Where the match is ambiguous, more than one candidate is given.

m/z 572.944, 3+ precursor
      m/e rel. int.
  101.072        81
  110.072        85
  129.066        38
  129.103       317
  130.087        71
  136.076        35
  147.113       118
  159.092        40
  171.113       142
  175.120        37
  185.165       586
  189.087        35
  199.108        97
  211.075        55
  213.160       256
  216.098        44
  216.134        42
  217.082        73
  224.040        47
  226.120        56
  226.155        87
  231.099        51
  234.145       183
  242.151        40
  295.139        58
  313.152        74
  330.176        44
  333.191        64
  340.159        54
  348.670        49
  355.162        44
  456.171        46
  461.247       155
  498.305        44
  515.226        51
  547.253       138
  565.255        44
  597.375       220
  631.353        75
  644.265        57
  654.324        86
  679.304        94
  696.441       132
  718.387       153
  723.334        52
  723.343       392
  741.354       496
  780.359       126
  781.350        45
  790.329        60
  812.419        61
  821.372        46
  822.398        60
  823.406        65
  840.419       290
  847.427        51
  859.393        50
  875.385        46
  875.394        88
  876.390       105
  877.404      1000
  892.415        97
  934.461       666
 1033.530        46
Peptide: KPQENGSVPTNW(ox)ESK
ID confidence: 0.75
Precursor neutral mass: 1715.810 Da
Marked peaks:
877.404 → y7
741.354 → b7
723.343 → b7-H2O
129.103 → y1-H2O
840.419 → b8
234.145 → y2
171.113 → int(PT-CO)
547.253 → y4-H2O
780.359 → y6
147.113 → y1
199.108 → int(PT)
679.304 → y5
226.155 → b2
654.324 → b6
101.072 → Q immonium
313.152 → int(PTN)
217.082 → int(ES)
130.087 → y1-NH3
295.139 → int(PTN-H2O)
644.265 → int(PTNW(ox)E)
226.120 → int(PQ)
340.159 → y5 2+
515.226 → int(PTNW(ox))
859.393 → y7-H2O
565.255 → y4
216.098 → int(TN)
355.162 → int(PQE)
216.134 → y2-H2O
159.092 → W immonium
189.087 → int(ES-CO)

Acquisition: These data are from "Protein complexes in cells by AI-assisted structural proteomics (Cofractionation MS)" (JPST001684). Sample from Bacillus subtilis subsp. subtilis str. 168. Recorded for this sample: strain: 168. Peptides were produced with trypsin as the protease. Instrument of acquisition: Q Exactive.